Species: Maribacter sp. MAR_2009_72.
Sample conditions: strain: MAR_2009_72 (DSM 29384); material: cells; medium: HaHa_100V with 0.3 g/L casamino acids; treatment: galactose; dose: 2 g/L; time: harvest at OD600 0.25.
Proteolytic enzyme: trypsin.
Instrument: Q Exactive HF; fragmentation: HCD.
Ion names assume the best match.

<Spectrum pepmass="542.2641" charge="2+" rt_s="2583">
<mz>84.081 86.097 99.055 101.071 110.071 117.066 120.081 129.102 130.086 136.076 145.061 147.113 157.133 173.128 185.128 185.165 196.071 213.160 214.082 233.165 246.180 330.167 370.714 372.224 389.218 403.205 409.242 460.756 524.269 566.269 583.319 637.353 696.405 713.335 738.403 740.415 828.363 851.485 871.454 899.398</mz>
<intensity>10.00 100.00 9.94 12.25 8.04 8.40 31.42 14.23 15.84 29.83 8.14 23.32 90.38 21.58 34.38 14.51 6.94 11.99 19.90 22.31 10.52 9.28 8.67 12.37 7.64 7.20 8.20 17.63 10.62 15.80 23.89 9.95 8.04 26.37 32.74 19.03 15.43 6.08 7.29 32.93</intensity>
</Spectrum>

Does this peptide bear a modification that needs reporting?
None to report.

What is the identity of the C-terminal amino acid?
Arginine, symbol R.

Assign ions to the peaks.
86.097 = Imm-L/I | 157.133 = a2 | 185.128 = b2 | 899.398 = y7 | 120.081 = Imm-F | 136.076 = Imm-Y | 713.335 = y5 | 566.269 = y4 | 828.363 = y6 | 403.205 = y3

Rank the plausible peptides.
AIADFYNNR - 99%
Likely also present: GSSLTLDYVK [z=2] - 145.061 = b2 | 147.113 = y1 | 246.180 = y2 | 409.242 = y3 | 524.269 = y4 | 637.353 = y5 | 738.403 = y6 | 851.485 = y7